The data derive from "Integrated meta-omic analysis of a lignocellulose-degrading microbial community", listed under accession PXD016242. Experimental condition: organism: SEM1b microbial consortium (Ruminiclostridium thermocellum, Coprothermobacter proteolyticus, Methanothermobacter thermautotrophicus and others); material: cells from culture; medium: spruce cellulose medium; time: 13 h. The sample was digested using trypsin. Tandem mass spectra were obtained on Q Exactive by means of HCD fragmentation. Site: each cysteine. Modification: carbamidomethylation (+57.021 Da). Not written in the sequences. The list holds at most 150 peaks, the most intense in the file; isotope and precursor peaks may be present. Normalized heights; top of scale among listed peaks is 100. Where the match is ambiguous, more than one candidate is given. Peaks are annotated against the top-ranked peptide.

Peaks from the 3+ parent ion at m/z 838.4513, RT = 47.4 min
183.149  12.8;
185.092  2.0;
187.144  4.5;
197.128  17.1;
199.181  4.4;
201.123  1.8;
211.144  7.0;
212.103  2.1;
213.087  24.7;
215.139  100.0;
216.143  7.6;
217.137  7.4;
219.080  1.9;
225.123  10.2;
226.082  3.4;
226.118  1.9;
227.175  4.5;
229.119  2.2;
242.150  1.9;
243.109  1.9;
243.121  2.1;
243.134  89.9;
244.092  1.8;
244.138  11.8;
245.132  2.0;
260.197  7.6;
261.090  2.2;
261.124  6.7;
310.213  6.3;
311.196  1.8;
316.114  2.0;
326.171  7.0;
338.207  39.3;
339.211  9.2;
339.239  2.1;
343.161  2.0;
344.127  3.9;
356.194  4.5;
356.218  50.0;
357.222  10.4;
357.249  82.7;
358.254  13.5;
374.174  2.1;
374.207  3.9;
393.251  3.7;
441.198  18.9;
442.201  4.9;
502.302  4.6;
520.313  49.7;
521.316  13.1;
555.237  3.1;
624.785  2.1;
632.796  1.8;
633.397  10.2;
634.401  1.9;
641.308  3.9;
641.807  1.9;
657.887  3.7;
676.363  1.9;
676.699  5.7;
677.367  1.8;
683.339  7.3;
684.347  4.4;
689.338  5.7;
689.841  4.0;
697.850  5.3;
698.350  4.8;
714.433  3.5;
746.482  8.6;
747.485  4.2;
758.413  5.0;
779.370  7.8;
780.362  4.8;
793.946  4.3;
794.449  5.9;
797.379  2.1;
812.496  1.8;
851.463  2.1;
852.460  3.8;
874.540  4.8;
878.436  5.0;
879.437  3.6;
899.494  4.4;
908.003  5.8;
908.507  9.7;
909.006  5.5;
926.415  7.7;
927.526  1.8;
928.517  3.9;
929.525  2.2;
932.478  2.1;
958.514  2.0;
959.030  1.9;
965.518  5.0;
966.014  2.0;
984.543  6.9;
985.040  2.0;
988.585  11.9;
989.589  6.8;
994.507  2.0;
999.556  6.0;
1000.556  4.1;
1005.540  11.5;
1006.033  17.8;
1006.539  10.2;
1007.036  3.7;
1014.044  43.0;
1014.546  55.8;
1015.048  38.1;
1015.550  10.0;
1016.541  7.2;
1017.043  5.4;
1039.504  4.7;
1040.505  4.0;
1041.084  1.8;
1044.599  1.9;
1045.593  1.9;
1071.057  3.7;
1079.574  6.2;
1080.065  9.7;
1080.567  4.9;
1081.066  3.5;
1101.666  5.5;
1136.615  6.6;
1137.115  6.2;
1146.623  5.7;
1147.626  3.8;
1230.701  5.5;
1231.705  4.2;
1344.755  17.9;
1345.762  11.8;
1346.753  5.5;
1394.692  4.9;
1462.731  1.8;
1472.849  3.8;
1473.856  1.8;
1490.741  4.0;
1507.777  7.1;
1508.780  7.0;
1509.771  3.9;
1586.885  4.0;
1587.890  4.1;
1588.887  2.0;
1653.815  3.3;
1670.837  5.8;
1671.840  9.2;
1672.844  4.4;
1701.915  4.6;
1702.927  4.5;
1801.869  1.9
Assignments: 260.197 y2 | 357.249 y3 | 520.313 y4 | 633.397 y5 | 746.482 y6 | 874.540 y7 | 988.585 y8 | 1101.666 y9 | 1230.701 y10 | 1344.755 y11 | 1472.849 y12 | 1586.885 y13 | 793.946 y13(2+) | 1701.915 y14 | 851.463 y14(2+) | 908.003 y15(2+) | 965.518 y16(2+) | 1014.044 y17(2+) | 1079.574 y18(2+) | 243.134 b2 | 356.218 b3 | 339.239 y3-H2O | 502.302 y4-H2O | 899.494 y15-NH3(2+) | 1005.540 y17-NH3(2+) | 1071.057 y18-NH3(2+) | 225.123 b2-H2O | 338.207 b3-H2O | 215.139 a2 | 183.149 int PI-CO | 185.092 int PD-CO | 199.181 int IL-CO | 201.123 int DI-CO | 211.144 int PI | 213.087 int PD | 217.137 int LM-CO | 226.082 int NE-H2O | 227.175 int IL | 229.119 int DI | 242.150 int QL | 243.109 int NQ | 244.092 int NE | 245.132 int LM | 261.124 int YP | 326.171 int PDI | 343.161 int IDN | 344.127 int MPD | 356.194 int LNQ | 374.207 int IYP | 441.198 int PDID | 555.237 int PDIDN | 683.339 int PDIDNK | 216.143 a2 iso1 | 244.138 b2 iso1 | 339.211 b3-H2O iso1 | 357.222 b3 iso1 | 358.254 y3 iso1 | 442.201 int PDID iso1 | 521.316 y4 iso1 | 634.401 y5 iso1 | 684.347 int PDIDNK iso1 | 747.485 y6 iso1 | 794.449 y13(2+) iso1 | 908.507 y15(2+) iso1 | 909.006 y15(2+) iso2 | 966.014 y16(2+) iso1 | 989.589 y8 iso1 | 1006.033 y17-NH3(2+) iso1 | 1006.539 y17-NH3(2+) iso2 | 1007.036 y17-NH3(2+) iso3 | 1014.546 y17(2+) iso1 | 1015.048 y17(2+) iso2 | 1015.550 y17(2+) iso3 | 1231.705 y10 iso1 | 1345.762 y11 iso1 | 1473.856 y12 iso1 | 1587.890 y13 iso1 | 1588.887 y13 iso2 | 1702.927 y14 iso1
Proposed sequence: EILMPDIDNKNELNQLIYPIK, probability 99%
PTMs: none | Calculated mass: 2512.3247 Da | Cleavages seen: 18 of 20 | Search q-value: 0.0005 | Protein match: DUF6985 domain-containing protein (Cthe_2046, A3DH24) | Residues: 89-109 | Residues whose order the peaks leave open: E1-I2, I20-K21